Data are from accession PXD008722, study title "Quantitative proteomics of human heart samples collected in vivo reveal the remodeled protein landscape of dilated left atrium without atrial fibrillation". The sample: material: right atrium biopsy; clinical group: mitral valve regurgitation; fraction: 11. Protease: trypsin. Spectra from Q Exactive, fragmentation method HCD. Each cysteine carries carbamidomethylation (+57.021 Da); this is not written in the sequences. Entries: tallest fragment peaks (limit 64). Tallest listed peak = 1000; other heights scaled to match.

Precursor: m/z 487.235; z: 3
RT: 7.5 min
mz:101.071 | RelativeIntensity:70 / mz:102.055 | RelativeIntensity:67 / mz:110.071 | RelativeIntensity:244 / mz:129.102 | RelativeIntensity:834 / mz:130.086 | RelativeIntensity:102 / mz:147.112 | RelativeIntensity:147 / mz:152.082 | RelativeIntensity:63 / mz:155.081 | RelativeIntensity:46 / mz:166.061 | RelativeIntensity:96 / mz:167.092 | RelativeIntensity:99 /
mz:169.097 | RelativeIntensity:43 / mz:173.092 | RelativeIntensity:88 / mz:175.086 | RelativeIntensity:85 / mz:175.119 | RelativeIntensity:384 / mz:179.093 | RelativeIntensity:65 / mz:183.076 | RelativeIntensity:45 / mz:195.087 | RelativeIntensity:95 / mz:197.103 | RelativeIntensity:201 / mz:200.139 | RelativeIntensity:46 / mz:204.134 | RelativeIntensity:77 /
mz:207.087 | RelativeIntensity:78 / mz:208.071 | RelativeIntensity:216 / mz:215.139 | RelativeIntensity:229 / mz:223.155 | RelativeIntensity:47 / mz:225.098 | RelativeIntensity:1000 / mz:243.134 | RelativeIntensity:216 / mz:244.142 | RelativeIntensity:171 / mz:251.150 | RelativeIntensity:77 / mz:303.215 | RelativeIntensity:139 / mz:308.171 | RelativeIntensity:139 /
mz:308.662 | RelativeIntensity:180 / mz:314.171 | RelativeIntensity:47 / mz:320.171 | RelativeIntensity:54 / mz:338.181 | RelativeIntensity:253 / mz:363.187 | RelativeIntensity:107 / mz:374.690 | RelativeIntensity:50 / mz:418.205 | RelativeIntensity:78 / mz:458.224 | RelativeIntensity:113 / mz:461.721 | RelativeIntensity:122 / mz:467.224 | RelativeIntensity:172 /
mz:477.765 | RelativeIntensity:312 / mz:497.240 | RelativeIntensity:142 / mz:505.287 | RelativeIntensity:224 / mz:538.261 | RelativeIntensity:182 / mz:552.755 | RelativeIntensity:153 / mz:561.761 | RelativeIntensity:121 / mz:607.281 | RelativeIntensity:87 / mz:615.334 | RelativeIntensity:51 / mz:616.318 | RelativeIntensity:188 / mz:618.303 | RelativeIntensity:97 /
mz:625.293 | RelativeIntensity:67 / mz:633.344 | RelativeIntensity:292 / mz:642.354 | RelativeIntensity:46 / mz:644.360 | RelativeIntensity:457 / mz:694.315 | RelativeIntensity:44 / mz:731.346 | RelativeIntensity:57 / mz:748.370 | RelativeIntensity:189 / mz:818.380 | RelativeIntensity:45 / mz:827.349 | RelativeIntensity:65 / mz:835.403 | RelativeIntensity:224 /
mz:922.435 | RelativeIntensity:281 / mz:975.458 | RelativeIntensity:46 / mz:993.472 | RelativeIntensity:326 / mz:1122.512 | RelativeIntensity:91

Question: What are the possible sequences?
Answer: SHLEASSDQW[Oxidation]KR
Certainty: 90%

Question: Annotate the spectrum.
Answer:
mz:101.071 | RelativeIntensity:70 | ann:imm(Q) / mz:102.055 | RelativeIntensity:67 | ann:imm(E) / mz:110.071 | RelativeIntensity:244 | ann:imm(H) / mz:129.102 | RelativeIntensity:834 | ann:n/a / mz:130.086 | RelativeIntensity:102 | ann:n/a / mz:147.112 | RelativeIntensity:147 | ann:n/a / mz:152.082 | RelativeIntensity:63 | ann:n/a / mz:155.081 | RelativeIntensity:46 | ann:n/a / mz:166.061 | RelativeIntensity:96 | ann:n/a / mz:167.092 | RelativeIntensity:99 | ann:n/a /
mz:169.097 | RelativeIntensity:43 | ann:n/a / mz:173.092 | RelativeIntensity:88 | ann:n/a / mz:175.086 | RelativeIntensity:85 | ann:n/a / mz:175.119 | RelativeIntensity:384 | ann:y1 / mz:179.093 | RelativeIntensity:65 | ann:n/a / mz:183.076 | RelativeIntensity:45 | ann:n/a / mz:195.087 | RelativeIntensity:95 | ann:n/a / mz:197.103 | RelativeIntensity:201 | ann:a2 / mz:200.139 | RelativeIntensity:46 | ann:n/a / mz:204.134 | RelativeIntensity:77 | ann:n/a /
mz:207.087 | RelativeIntensity:78 | ann:b2-H2O / mz:208.071 | RelativeIntensity:216 | ann:n/a / mz:215.139 | RelativeIntensity:229 | ann:internal LE-CO / mz:223.155 | RelativeIntensity:47 | ann:internal HL-CO / mz:225.098 | RelativeIntensity:1000 | ann:b2 / mz:243.134 | RelativeIntensity:216 | ann:internal LE / mz:244.142 | RelativeIntensity:171 | ann:n/a / mz:251.150 | RelativeIntensity:77 | ann:internal HL / mz:303.215 | RelativeIntensity:139 | ann:y2 / mz:308.171 | RelativeIntensity:139 | ann:n/a /
mz:308.662 | RelativeIntensity:180 | ann:y4-NH3^2 / mz:314.171 | RelativeIntensity:47 | ann:internal LEA / mz:320.171 | RelativeIntensity:54 | ann:b3-H2O / mz:338.181 | RelativeIntensity:253 | ann:b3 / mz:363.187 | RelativeIntensity:107 | ann:n/a / mz:374.690 | RelativeIntensity:50 | ann:y5^2 / mz:418.205 | RelativeIntensity:78 | ann:y6^2 / mz:458.224 | RelativeIntensity:113 | ann:y11^3 / mz:461.721 | RelativeIntensity:122 | ann:y7^2 / mz:467.224 | RelativeIntensity:172 | ann:b4 /
mz:477.765 | RelativeIntensity:312 | ann:n/a / mz:497.240 | RelativeIntensity:142 | ann:y8^2 / mz:505.287 | RelativeIntensity:224 | ann:y3 / mz:538.261 | RelativeIntensity:182 | ann:b5 / mz:552.755 | RelativeIntensity:153 | ann:y9-H2O^2 / mz:561.761 | RelativeIntensity:121 | ann:y9^2 / mz:607.281 | RelativeIntensity:87 | ann:b6-H2O / mz:615.334 | RelativeIntensity:51 | ann:y4-H2O / mz:616.318 | RelativeIntensity:188 | ann:y4-NH3 / mz:618.303 | RelativeIntensity:97 | ann:y10^2 /
mz:625.293 | RelativeIntensity:67 | ann:b6 / mz:633.344 | RelativeIntensity:292 | ann:y4 / mz:642.354 | RelativeIntensity:46 | ann:n/a / mz:644.360 | RelativeIntensity:457 | ann:n/a / mz:694.315 | RelativeIntensity:44 | ann:b7-H2O / mz:731.346 | RelativeIntensity:57 | ann:y5-NH3 / mz:748.370 | RelativeIntensity:189 | ann:y5 / mz:818.380 | RelativeIntensity:45 | ann:y6-NH3 / mz:827.349 | RelativeIntensity:65 | ann:b8 / mz:835.403 | RelativeIntensity:224 | ann:y6 /
mz:922.435 | RelativeIntensity:281 | ann:y7 / mz:975.458 | RelativeIntensity:46 | ann:y8-H2O / mz:993.472 | RelativeIntensity:326 | ann:y8 / mz:1122.512 | RelativeIntensity:91 | ann:y9